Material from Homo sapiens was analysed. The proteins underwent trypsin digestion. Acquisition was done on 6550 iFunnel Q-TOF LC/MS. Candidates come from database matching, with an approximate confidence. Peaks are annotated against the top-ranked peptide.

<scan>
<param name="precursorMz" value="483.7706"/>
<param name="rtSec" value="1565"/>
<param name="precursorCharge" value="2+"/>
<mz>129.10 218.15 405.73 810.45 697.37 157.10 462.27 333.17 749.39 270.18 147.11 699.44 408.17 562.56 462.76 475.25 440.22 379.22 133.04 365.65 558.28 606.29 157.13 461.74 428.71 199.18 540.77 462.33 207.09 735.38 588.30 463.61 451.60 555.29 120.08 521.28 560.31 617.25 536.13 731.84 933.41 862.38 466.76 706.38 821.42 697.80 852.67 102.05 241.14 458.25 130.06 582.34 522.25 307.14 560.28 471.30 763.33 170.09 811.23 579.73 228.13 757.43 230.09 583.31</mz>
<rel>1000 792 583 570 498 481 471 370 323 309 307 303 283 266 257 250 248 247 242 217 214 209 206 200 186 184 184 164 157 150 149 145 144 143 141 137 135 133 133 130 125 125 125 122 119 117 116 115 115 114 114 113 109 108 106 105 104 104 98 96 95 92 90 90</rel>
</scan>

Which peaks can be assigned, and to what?
147.11 y1 +K; 218.15 y2 +A; 333.17 y3 +D; 583.31 y5 +HL; 697.37 y7 +GG; 810.45 y8 +L; 405.73 y8++; 157.10 b1 +[Carbamyl]-I; 270.18 b2 +L; 521.28 b5 +GGH; 749.39 b7 +LD; 129.10 a1; 475.25 prec-NH3++

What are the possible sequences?
[Carbamyl]-ILGGHLDAK
Estimated probability: 90%
Runners-up: -

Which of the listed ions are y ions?
y1, y2, y3, y5, y7 and y8.

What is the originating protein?
Haptoglobin (HP, P00738), residues 162 to 170 (shared; other genes: 1).